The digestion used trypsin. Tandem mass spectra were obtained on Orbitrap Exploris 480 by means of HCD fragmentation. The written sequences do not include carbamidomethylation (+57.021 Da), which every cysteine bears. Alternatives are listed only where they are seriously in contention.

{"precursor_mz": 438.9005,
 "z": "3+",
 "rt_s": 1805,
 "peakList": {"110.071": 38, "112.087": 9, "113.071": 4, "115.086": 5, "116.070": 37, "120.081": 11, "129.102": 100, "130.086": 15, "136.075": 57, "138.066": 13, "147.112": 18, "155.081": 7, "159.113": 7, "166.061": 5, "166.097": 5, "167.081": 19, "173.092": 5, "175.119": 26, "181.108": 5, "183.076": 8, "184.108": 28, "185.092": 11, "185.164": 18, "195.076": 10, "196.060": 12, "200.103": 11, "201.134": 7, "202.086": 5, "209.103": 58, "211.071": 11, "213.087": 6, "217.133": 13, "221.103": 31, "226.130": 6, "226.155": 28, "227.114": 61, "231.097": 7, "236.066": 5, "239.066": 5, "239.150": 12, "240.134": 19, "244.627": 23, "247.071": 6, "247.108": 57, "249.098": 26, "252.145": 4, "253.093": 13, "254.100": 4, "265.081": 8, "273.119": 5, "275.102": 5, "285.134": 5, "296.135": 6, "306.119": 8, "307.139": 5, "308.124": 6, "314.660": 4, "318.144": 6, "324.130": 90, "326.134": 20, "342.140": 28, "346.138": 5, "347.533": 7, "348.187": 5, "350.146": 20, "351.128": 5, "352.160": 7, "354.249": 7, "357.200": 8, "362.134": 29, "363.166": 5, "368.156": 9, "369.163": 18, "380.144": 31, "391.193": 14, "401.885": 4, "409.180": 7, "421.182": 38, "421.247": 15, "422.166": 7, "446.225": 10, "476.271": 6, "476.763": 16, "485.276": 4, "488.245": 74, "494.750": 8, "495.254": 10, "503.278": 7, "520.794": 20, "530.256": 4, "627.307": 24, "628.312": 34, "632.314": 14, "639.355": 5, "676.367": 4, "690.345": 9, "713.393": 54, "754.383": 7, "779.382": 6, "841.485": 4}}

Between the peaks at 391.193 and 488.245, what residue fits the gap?
The gap equals 97.052 and corresponds to proline (P), which has a residue mass of 97.053.

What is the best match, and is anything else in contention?
1. (pyro)-QYAQKPKPSER (confidence 90%)

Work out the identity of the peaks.
175.119 -> y1, 391.193 -> y3, 488.245 -> y4, 244.627 -> y4++, 713.393 -> y6, 357.200 -> y6++, 841.485 -> y7, 421.247 -> y7++, 485.276 -> y8++, 520.794 -> y9++, 347.533 -> y9+++, 401.885 -> y10+++, 275.102 -> b2, 346.138 -> b3, 476.271 -> y8-H2O++, 476.763 -> y8-NH3++, 247.108 -> a2, 318.144 -> a3, 354.249 -> KPK internal, 363.166 -> YAQ internal, 112.087 -> R-NH3 immonium, 136.075 -> Y immonium